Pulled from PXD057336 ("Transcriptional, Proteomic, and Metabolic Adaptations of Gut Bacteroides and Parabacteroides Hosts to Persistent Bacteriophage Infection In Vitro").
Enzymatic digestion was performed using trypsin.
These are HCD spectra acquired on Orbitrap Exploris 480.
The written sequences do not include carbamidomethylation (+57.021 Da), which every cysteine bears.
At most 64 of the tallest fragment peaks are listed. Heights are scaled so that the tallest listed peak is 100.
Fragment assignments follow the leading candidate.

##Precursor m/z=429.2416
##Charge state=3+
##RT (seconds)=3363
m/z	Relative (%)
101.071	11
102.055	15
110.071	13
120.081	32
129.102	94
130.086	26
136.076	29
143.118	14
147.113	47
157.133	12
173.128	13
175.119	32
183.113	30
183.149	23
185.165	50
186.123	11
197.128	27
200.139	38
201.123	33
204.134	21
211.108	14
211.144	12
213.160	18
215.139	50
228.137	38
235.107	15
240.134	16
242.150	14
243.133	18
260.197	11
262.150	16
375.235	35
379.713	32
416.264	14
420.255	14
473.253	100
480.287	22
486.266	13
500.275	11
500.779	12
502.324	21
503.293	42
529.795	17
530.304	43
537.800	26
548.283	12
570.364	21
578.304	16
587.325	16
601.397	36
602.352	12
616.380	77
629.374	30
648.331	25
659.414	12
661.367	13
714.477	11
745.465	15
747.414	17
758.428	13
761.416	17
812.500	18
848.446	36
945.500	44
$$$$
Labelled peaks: 175.119: y1 +R, 648.331: y5, 761.416: y6 +L, 848.446: y7 +S, 945.500: y8 +P, 473.253: y8++, 529.795: y9++ +L, 228.137: b2 +IN, 578.304: y10-NH3++, 211.108: b2-NH3, 420.255: b4-H2O, 200.139: a2, 102.055: immonium E
Best hit: INLPSLTEKDR, confident, 99%
Mods: none
Calculated mass: 1284.7038 Da
Matched intensity: 25%
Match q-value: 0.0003